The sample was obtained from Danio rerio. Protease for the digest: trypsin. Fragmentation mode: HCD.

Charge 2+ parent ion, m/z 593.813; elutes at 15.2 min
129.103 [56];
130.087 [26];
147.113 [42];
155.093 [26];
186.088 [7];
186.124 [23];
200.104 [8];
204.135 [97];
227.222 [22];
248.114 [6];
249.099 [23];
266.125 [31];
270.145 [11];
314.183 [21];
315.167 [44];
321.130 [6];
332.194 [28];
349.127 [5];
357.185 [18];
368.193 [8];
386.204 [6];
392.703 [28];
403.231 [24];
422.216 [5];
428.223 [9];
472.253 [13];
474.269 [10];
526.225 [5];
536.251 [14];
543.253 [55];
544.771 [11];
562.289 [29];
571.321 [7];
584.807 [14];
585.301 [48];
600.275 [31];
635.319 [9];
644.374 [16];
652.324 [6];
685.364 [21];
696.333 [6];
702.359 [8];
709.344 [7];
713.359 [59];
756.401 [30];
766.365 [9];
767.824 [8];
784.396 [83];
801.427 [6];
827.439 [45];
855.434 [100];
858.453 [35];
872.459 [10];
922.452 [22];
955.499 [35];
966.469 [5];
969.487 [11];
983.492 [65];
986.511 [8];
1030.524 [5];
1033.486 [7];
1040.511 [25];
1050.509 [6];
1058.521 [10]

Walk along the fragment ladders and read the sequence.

The precursor, m/z 593.813 with charge state 2+, has neutral mass 1185.611 Da.

Reading the y ions from the C-terminus, with water plus a proton (19.018) as the start:
y1 147.113: +128.095 = K
y2 204.135: +57.022 = G
y3 332.194: +128.059 = Q
y4 403.231: +71.037 = A
y5 474.269: +71.038 = A
y7 644.374: +170.105 = a gap that may be A + V, or G + L/I (this step gives no order)
y 1030.524: +386.150 = unidentified residues
Last y ion to whole peptide (MH+): 156.09 = R

b ladder (N-terminus first), start = proton (1.007):
b 357.185: +356.178 = unidentified residues
b 428.223: +71.038 = A
b 543.253: +115.030 = tentatively D
b 600.275: +57.022 = G
b 713.359: +113.084 = L/I
b 784.396: +71.037 = A
b 855.434: +71.038 = A
b 983.492: +128.058 = Q
b 1040.511: +57.019 = G
Step from the last b ion to MH+ less water: 128.10 = K

b 357.185 plus y 1030.524 differs from the neutral mass plus two protons by 200.08 = a gap that may be A + E (this step gives no order)

That gives R[200.08 Da]A[115.030 Da]GLAAQGK; these steps do not settle the rest. Read L as L or I.

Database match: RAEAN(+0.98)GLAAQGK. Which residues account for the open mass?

200.08 = AE (calculated 200.080)
115.030 = N(+0.98) (calculated 115.027)
The peptide's calculated mass is 1185.610 Da.

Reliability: 0.98
Assigned peaks: 147.113 (y1); 204.135 (y2); 332.194 (y3); 403.231 (y4); 474.269 (y5); 644.374 (y7); 1030.524 (y11); 357.185 (b3); 428.223 (b4); 543.253 (b5); 600.275 (b6); 713.359 (b7); 784.396 (b8); 392.703 (b8++); 855.434 (b9); 983.492 (b10); 1040.511 (b11); 129.103 (y1-H2O); 130.087 (y1-NH3); 186.124 (y2-H2O); 314.183 (y3-H2O); 315.167 (y3-NH3); 386.204 (y4-NH3); 526.225 (b5-NH3); 696.333 (b7-NH3); 966.469 (b10-NH3); 685.364 (a7); 756.401 (a8); 827.439 (a9); 955.499 (a10); 584.807 (prec-H2O++); 585.301 (prec-NH3++); 186.088 (internal QG); 200.104 (internal AQ)